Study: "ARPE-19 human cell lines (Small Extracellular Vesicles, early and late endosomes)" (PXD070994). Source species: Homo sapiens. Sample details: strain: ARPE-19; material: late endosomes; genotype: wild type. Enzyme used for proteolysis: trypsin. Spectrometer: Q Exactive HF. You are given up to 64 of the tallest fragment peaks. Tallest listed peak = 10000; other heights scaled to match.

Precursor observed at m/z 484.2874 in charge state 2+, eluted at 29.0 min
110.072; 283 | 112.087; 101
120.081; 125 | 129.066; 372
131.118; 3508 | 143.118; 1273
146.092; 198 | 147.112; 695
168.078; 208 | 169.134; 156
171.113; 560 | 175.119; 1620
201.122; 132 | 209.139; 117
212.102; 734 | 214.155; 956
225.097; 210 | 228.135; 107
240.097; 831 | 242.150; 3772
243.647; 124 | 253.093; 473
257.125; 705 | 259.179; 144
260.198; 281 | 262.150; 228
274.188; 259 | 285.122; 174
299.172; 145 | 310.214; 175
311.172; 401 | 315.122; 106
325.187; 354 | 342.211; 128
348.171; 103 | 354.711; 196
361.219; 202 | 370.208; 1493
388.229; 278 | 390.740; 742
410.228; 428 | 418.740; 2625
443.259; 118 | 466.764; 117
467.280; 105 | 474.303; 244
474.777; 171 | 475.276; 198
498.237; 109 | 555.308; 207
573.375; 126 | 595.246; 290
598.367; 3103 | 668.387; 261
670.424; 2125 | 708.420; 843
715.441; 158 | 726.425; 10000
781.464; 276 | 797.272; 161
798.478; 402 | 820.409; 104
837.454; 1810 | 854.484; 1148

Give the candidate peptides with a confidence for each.
IQQIPNVR, probability 99%

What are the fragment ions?
Imm-R-NH3 at 112.09; y1 at 175.12; int. PN at 212.10; a2 at 214.16; b2 at 242.15; int. QQ at 257.13; y2 at 274.19; int. PNV at 311.17; int. IPN at 325.19; a3 at 342.21; b3 at 370.21; y3 at 388.23; y5 at 598.37; y6 at 726.43; y7-NH3 at 837.45; y7 at 854.48

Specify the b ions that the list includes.
b2 and b3.